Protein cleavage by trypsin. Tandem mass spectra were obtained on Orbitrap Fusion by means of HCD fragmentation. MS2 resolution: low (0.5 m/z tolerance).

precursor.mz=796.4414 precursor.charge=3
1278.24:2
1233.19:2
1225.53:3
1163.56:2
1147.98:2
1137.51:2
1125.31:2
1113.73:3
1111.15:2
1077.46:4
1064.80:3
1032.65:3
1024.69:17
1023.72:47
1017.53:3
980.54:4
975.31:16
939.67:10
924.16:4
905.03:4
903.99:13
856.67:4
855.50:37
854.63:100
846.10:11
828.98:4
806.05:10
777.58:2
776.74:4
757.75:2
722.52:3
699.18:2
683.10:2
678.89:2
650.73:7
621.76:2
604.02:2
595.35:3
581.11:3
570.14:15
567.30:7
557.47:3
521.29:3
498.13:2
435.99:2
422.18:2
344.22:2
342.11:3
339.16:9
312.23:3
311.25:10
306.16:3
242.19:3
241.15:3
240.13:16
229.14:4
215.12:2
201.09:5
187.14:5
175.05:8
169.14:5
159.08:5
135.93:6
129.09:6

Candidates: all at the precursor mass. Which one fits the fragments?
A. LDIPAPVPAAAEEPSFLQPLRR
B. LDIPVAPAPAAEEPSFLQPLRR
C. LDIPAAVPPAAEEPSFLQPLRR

LDIPAAVPPAAEEPSFLQPLRR, labeled C.

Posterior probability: 99%
Peak labels:
y15^2 854.63
y19^2 1023.72
y18^2 975.31
y15^3 570.14
y16^2 903.99
y17^2 939.67
y14^2 806.05
y1 175.05
a2 201.09
b18^2 924.16
b2 229.14
y9^2 557.47
b3 342.11
y9 1113.73